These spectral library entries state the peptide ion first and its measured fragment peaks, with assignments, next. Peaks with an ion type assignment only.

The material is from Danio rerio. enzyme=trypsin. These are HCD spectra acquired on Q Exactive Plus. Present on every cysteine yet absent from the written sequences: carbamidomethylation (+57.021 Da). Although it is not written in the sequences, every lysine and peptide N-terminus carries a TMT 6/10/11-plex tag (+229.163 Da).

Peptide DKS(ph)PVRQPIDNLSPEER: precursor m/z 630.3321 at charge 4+
175.118 37 = y1
226.117 10 = int QP
227.101 9 = int PE
230.169 31 = tag ion
265.631 7 = y4²⁺
304.160 47 = y2
345.195 10 = b1
351.729 6 = b2²⁺
386.240 100 = b3-H3PO4²⁺
407.895 8 = b6³⁺
435.229 14 = b3²⁺
482.931 7 = b8³⁺
513.228 7 = y4-NH3
520.627 8 = b9³⁺
530.254 28 = y4
558.969 56 = b10³⁺
596.979 14 = b11³⁺
605.835 88 = p-H3PO4⁴⁺
606.087 69 = p-H3PO4⁴⁺ isotope
617.284 19 = y5
625.826 11 = p-H2O⁴⁺
626.076 13 = p-NH3⁴⁺
730.367 9 = y6
825.430 50 = y14²⁺
844.411 87 = y7
959.439 21 = y8
1169.576 7 = y10
Probability: 99%

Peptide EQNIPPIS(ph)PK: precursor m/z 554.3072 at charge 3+
101.071 2 = imm(Q)
167.118 3 = int PP-CO
195.113 3 = int PP
230.170 19 = tag ion
237.167 6 = y2²⁺
271.678 5 = y3-H3PO4²⁺
308.196 5 = int IPP
328.220 3 = y4-H3PO4²⁺
359.212 7 = b1
376.275 32 = y1
376.746 15 = y5-H3PO4²⁺
425.272 46 = y6-H3PO4²⁺
425.734 6 = y5²⁺
473.327 56 = y2
474.261 47 = y6²⁺
475.194 4 = int PPIS(ph)
487.270 21 = b2
542.349 12 = y3-H3PO4
573.318 12 = a3
601.313 100 = b3
640.324 3 = y3
655.433 9 = y4-H3PO4
686.402 29 = a4
714.396 51 = b4
752.484 21 = y5-H3PO4
849.538 16 = y6-H3PO4
947.515 4 = y6
Probability: 99%

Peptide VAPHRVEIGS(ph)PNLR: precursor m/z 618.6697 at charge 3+
110.073 3 = imm(H)
175.120 10 = y1
230.170 12 = tag ion
288.202 3 = y2
301.243 2 = a1
317.698 1 = b4²⁺
329.238 3 = b1
385.220 2 = y3-NH3
387.233 7 = b5-NH3²⁺
395.747 5 = b5²⁺
400.275 6 = b2
499.297 27 = y4
501.287 4 = b7-NH3²⁺
509.802 8 = b7²⁺
586.009 100 = p-H3PO4³⁺
594.855 3 = b9²⁺
612.664 2 = p-H2O³⁺
612.997 2 = p-NH3³⁺
625.338 2 = y6-H3PO4
629.365 27 = b10-H3PO4²⁺
634.386 1 = b4
677.896 2 = b11-H3PO4²⁺
678.876 1 = y12-H3PO4²⁺
714.395 3 = y13-H3PO4²⁺
734.912 7 = b12-H3PO4²⁺
738.424 4 = y7-H3PO4
791.453 2 = b13-H3PO4²⁺
867.465 2 = y8-H3PO4
966.534 3 = y9-H3PO4
Probability: 99%

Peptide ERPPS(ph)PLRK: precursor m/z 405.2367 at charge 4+
230.169 62 = tag ion
258.159 15 = b2²⁺
266.691 5 = y2²⁺
306.685 4 = b3²⁺
355.211 10 = b4²⁺
359.211 4 = b1
363.245 7 = y4-NH3²⁺
371.759 55 = y4²⁺
376.274 13 = y1
380.740 100 = p-H3PO4⁴⁺
380.991 68 = p-H3PO4⁴⁺ isotope
389.722 61 = b5-H3PO4²⁺
400.732 10 = p-H2O⁴⁺
400.984 6 = p-H2O⁴⁺ isotope
414.887 9 = b8³⁺
438.710 3 = b5²⁺
454.796 12 = y6-H3PO4²⁺
498.285 14 = b2-NH3
503.321 4 = y7-H3PO4²⁺
515.348 4 = y2-NH3
Probability: 99%

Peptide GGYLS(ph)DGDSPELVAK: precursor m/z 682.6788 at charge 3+
102.055 4 = imm(E)
136.075 19 = imm(Y)
185.091 5 = int SP
199.107 17 = int PE-CO
227.102 52 = int PE
230.170 22 = tag ion
243.133 3 = int EL
314.133 6 = int SPE
340.185 22 = int PEL
344.212 3 = b2
376.274 53 = y1
439.256 6 = int PELV
443.282 10 = y6²⁺
447.311 100 = y2
479.280 4 = a3
507.275 15 = b3
546.379 70 = y3
620.358 4 = b4
659.463 26 = y4
770.492 3 = y5-H2O
788.504 11 = y5
804.405 12 = b6-H3PO4
861.427 7 = b7-H3PO4
885.557 12 = y6
976.453 24 = b8-H3PO4
1063.487 39 = b9-H3PO4
1074.429 5 = b8
1143.454 8 = b9-H2O
1161.461 4 = b9
1289.583 9 = b11-H3PO4
Probability: 99%